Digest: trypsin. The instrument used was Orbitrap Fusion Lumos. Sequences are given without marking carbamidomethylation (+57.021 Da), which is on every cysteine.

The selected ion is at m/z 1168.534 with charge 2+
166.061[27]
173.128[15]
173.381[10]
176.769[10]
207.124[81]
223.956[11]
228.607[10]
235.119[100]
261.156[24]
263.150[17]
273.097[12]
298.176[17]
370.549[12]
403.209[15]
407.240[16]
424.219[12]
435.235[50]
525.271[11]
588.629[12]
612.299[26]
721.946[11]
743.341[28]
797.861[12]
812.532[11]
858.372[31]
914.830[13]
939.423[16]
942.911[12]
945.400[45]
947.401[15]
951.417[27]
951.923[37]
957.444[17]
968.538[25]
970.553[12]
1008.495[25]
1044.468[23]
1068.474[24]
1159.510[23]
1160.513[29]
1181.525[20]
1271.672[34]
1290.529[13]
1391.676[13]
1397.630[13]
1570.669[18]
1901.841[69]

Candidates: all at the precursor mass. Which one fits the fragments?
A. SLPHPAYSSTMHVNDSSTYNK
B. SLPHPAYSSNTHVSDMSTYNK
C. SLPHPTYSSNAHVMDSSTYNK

Best fit: B
Matched ions (b and y): 10 for A, 16 for B and 13 for C.

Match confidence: firm, 99%
Assigned peaks:
m/z 261.156: y2
m/z 424.219: y3
m/z 525.271: y4
m/z 612.299: y5
m/z 743.341: y6
m/z 858.372: y7
m/z 945.400: y8
m/z 1044.468: y9
m/z 1181.525: y10
m/z 1570.669: y14
m/z 1901.841: y17
m/z 951.417: y17 2+
m/z 1068.474: y19 2+
m/z 298.176: b3
m/z 435.235: b4
m/z 1391.676: b13
m/z 942.911: y17-NH3 2+
m/z 173.128: a2
m/z 407.240: a4
m/z 207.124: internal-PH-CO
m/z 235.119: internal-PH
m/z 403.209: internal-PHPA
m/z 951.923: y17 2+ M+1